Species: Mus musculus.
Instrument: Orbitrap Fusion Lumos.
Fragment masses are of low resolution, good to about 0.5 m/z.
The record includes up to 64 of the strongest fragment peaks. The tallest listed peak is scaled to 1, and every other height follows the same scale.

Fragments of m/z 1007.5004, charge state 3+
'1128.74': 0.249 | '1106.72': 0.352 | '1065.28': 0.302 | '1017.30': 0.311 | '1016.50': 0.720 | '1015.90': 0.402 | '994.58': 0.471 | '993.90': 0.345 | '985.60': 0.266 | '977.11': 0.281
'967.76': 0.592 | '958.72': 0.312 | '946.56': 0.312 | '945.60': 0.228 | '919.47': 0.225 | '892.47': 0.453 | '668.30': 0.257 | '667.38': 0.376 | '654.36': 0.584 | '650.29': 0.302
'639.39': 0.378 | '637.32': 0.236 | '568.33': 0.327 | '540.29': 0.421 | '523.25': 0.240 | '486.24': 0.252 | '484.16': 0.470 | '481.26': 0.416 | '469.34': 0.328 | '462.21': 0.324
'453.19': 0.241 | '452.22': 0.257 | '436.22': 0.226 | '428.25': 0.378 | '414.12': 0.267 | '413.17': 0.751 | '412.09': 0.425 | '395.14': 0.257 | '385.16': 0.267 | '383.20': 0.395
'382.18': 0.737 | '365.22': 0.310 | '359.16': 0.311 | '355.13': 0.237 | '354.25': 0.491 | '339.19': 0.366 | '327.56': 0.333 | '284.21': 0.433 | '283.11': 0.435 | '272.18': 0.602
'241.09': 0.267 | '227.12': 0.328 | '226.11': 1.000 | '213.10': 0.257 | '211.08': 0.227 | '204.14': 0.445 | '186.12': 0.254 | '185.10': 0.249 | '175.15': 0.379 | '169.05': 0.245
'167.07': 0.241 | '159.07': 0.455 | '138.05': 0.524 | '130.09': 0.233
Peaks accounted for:
175.15	y1 +R
272.18	y2 +P
428.25	y3 +R
654.36	y5 +PE
1016.50	y18++
1065.28	y19++ +P
945.60	y26+++
568.33	b5
667.38	b6 +V
892.47	b8 +PQ
637.32	y5-NH3
1128.74	y21-H3PO4++
395.14	b3-NH3
452.22	b4-NH3
967.76	y18-H3PO4++ or y17++
159.07	immonium W
Sequence: WPQGVVPQPPPSTPATTEITTT(+79.97)PERPR
Posterior probability: 0.45
Next best: WPQGVVPQPPPST(+79.97)PATTEITTTPERPR, probability 0.15; WPQGVVPQPPPSTPATTEITT(+79.97)TPERPR, probability 0.10; WPQGVVPQPPPSTPATTEIT(+79.97)TTPERPR, probability 0.10; something unlisted, probability 0.20
Same sequence; the site is what is uncertain.
Precursor neutral mass: 3019.479 Da